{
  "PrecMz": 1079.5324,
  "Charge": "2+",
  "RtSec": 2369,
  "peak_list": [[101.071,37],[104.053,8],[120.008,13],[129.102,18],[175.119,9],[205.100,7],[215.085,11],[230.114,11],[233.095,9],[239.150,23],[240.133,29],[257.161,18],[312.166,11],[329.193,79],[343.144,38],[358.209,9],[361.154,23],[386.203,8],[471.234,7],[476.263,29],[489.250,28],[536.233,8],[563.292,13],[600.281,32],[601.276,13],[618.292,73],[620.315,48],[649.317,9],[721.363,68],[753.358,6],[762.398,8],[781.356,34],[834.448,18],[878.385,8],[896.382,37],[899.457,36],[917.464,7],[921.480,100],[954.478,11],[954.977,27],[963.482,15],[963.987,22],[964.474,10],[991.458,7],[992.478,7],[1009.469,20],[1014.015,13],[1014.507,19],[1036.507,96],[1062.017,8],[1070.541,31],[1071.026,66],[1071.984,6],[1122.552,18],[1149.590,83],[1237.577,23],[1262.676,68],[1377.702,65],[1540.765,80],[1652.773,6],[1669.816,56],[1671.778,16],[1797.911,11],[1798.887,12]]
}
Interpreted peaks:
ion	m/z
y1	175.12
y3	329.19
y4	476.26
y5	563.29
y6	620.32
y7	721.36
y8	834.45
y9	921.48
y10	1036.51
y11	1149.59
y12	1262.68
y13	1377.70
y14	1540.77
y15	1669.82
y16	1797.91
y16^2	899.46
y17^2	963.48
y18^2	1014.02
b2	233.10
b3	361.15
b4	489.25
b5	618.29
b6	781.36
b7	896.38
b8	1009.47
b9	1122.55
b10	1237.58
b18^2	992.48
y3-17	312.17
y15-17	1652.77
y17-18^2	954.48
y17-17^2	954.98
b2-18	215.09
b3-18	343.14
b4-18	471.23
b5-18	600.28
b8-18	991.46
a2	205.10
a6	753.36
prec-17^2	1071.03
TQ internal	230.11
QK internal	257.16
TQK internal	358.21
QKE internal	386.20
KEYD internal	536.23
imm. Q	101.07
imm. M	104.05
y17^2 isotope	963.99
Peptide call: MTQKEYDLLDSITGSFPGR
Match confidence: 99%
PTMs: none
Molecular formula: C94H148N24O32S
Monoisotopic mass: 2157.0412 Da
Share of listed intensity explained: 87%
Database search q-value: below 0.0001

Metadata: Species in the dataset: Cellulophaga lytica and Pseudosulfitobacter pseudonitzschiae. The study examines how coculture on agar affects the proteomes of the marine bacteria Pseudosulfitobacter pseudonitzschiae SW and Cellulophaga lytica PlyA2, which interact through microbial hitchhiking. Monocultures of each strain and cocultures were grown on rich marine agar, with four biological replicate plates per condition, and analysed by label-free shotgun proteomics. Sample details: material: cells from agar colonies; medium: RMAR agar (1.2% agar). Peptides were produced with trypsin as the protease. MS2 spectra: HCD, acquired on Orbitrap Exploris 480.